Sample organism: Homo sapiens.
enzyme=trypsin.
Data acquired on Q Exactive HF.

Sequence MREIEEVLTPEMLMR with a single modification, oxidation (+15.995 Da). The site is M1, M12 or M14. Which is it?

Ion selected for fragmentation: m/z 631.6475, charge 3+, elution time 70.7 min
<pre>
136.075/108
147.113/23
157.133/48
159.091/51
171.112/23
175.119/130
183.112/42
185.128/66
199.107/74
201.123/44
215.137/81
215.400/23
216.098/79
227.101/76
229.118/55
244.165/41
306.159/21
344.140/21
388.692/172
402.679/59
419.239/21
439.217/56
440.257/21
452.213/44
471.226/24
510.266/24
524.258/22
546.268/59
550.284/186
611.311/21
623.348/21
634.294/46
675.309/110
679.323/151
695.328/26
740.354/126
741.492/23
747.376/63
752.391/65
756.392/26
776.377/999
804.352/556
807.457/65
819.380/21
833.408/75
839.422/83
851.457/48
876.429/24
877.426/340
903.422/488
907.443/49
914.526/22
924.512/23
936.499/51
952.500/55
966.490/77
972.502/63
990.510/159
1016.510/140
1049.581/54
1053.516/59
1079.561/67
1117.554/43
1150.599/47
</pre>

The modified site is M1, giving M(ox)REIEEVLTPEMLMR. Supporting ion data: y6 at 776.377, b6 at 804.352 and b7 at 903.422. Fit: M1, not M12. y6 at 776.377, b6 at 804.352 and b7 at 903.422 can be matched with the modification on M1, but not with it on M14.

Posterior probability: 99%
Peak annotations: int TP-CO 171.112; y1 175.119; int TP 199.107; int EV-CO 201.123; int LT 215.137; int PE 227.101; int EV 229.118; y2 306.159; y6²⁺ 388.692; b6²⁺ 402.679; y3 419.239; y7²⁺ 439.217; b7²⁺ 452.213; int PEML 471.226; b4 546.268; y4 550.284; b5-CH4SO 611.311; b5 675.309; y5 679.323; b6-CH4SO 740.354; y6 776.377; b6 804.352; b7-CH4SO 839.422; y7 877.426; b7 903.422; y8-H2O 972.502; y8 990.510; b8 1016.510; b9 1117.554